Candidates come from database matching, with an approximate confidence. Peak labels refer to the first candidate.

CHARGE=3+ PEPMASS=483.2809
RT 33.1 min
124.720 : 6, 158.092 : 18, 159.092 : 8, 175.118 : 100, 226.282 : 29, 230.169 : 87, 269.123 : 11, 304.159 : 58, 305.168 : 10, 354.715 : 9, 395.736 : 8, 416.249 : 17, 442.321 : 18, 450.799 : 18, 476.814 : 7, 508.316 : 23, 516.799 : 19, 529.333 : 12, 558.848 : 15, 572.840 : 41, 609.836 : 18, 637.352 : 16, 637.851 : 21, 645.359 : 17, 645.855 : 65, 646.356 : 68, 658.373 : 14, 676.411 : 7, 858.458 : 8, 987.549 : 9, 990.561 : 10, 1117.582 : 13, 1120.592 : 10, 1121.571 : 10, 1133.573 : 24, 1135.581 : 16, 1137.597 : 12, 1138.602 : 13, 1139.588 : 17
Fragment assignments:
175.118	y1
304.159	y2
395.736	y4++
516.799	y6++
416.249	b1
529.333	b2
658.373	b3
508.316	b4++
572.840	b5++
637.352	b6++
158.092	y1-NH3
159.092	W immonium
230.169	whole tag
637.851	b6++ 13C
Best candidate: [TMT6plex]-WLEK[TMT6plex]EER (99%)
Modifications: a TMT 6/10/11-plex tag on the N-terminus and a TMT 6/10/11-plex tag on K4 | Mass error: -1.9 ppm | Protein match: Focal adhesion kinase 1 (PTK2, Q05397) | Protein positions: 825-831 | Taxon: Homo sapiens | Observed mass: 1446.821 Da | Order not shown by the fragments: none

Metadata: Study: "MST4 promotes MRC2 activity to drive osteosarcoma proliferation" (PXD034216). Taxon: Homo sapiens. Conditions of this sample: strain: SaOS-2; material: osteosarcoma cells; tmt mix: MST4 overexpression and empty vector control, three replicates each. Peptides were generated by digestion with trypsin. Note that the data were acquired on Orbitrap Fusion with HCD fragmentation.